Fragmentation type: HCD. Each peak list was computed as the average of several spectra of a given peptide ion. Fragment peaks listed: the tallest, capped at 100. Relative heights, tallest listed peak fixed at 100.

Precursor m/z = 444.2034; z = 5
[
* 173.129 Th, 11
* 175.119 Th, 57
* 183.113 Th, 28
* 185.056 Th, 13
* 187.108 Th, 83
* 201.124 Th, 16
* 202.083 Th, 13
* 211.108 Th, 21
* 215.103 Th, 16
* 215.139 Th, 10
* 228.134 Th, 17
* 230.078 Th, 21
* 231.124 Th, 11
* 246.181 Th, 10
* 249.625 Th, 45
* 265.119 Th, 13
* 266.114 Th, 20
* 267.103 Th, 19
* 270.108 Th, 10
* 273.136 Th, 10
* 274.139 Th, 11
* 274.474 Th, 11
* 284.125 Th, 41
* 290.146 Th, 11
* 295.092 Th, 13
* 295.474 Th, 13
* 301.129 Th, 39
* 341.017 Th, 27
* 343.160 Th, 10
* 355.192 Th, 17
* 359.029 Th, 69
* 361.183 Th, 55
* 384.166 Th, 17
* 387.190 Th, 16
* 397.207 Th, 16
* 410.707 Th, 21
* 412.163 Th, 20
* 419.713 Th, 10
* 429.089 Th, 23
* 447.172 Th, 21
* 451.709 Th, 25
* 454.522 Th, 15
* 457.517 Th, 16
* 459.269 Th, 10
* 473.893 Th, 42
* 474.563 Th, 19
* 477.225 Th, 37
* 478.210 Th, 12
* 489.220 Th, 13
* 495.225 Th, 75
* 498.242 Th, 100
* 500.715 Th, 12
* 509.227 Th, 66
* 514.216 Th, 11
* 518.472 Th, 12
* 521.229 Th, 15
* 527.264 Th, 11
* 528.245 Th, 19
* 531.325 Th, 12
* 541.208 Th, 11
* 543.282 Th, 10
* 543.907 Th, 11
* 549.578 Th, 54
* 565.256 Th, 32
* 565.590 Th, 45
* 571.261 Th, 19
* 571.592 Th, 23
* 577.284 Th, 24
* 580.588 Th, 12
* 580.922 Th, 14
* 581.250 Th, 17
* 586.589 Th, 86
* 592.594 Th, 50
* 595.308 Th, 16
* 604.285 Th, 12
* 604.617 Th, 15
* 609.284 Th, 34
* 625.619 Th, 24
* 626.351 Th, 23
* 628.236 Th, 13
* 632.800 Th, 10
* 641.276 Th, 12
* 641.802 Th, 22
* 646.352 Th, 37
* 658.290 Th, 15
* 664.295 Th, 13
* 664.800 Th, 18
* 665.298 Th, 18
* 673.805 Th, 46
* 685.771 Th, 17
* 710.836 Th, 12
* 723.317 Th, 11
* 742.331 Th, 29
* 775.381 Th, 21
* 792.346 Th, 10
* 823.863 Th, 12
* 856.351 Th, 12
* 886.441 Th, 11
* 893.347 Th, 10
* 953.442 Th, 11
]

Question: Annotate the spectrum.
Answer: 175.12 (y1 +R), 290.15 (y2 +D), 361.18 (y3 +A), 498.24 (y4 +H), 249.63 (y4(2+)), 387.19 (y6(2+) +M(ox)K), 451.71 (y7(2+) +E), 509.23 (y8(2+) +D), 609.28 (y10(2+) +SI), 673.81 (y11(2+) +E), 742.33 (y12(2+) +H), 495.23 (y12(3+)), 823.86 (y13(2+) +Y), 549.58 (y13(3+)), 592.59 (y14(3+) +E), 625.62 (y15(3+) +V), 228.13 (b2 +LN), 343.16 (b3 +D), 658.29 (b11(2+)), 355.19 (y6-CH4SO(2+)), 419.71 (y7-CH4SO(2+)), 953.44 (y8-CH4SO), 477.23 (y8-CH4SO(2+)), 577.28 (y10-CH4SO(2+)), 641.80 (y11-CH4SO(2+)), 664.80 (y11-H2O(2+)), 665.30 (y11-NH3(2+)), 211.11 (b2-NH3)

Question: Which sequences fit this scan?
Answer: LNDVEYHESIDEM(ox)KHADR (confidence 99%)

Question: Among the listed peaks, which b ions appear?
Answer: b2, b3 and b11.

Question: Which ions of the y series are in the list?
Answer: y1, y2, y3, y4, y6, y7, y8, y10, y11, y12, y13, y14 and y15.

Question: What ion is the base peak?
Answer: m/z 498.242 is y4: the last 4 residues (HADR), charge 1+.

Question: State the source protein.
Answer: Bacterioferritin (bfr, P0ABD3), residues 40 to 57.